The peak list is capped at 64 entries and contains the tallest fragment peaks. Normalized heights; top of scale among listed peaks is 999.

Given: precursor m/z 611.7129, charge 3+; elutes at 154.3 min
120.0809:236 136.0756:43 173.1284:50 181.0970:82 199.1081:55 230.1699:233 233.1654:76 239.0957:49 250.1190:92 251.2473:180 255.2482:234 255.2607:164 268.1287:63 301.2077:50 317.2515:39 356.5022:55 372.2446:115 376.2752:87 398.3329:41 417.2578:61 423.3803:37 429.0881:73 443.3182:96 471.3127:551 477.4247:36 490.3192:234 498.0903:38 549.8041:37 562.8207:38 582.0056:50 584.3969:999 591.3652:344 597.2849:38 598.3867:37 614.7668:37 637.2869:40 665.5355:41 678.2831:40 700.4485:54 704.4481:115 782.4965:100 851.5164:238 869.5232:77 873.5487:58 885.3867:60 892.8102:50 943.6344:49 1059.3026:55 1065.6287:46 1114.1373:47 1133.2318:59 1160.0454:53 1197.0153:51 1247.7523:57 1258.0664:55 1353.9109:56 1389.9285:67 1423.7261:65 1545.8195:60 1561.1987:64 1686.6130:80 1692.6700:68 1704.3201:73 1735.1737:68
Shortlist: {"(+229.16)-AAVLPTSIFLTNK(+229.16)": "very high, 99%"}
Modifications: a TMT 6/10/11-plex tag on the N-terminus and a TMT 6/10/11-plex tag on K13
Elemental formula: C80[13C]8H147N17[15N]2O22
Monoisotopic mass: 1832.1177 Da
Error: -0.5 ppm
Share of listed intensity explained: 56%
Protein's organism: Cyprinodon variegatus
Fragment matches: 376.28 (y1) | 490.32 (y2) | 591.37 (y3) | 704.45 (y4) | 851.52 (y5) | 301.21 (b1) | 372.24 (b2) | 471.31 (b3) | 584.40 (b4) | 782.50 (b6) | 869.52 (b7) | 417.26 (y5-H2O^2) | 443.32 (a3) | 181.10 (int. PT-H2O) | 199.11 (int. PT) | 120.08 (immonium F) | 230.17 (cleaved tag)

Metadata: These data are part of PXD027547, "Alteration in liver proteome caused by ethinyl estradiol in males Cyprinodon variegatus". Origin (species): Cyprinodon variegatus. Recorded for this sample: run type: fraction series; material: liver; sex: male; TMT mix: 5 ethinyl estradiol 100 ng/L pools and 5 solvent control (DMSO) pools; time: 7 days exposure. The digesting enzyme was trypsin. Instrument for these spectra: LTQ Orbitrap Elite.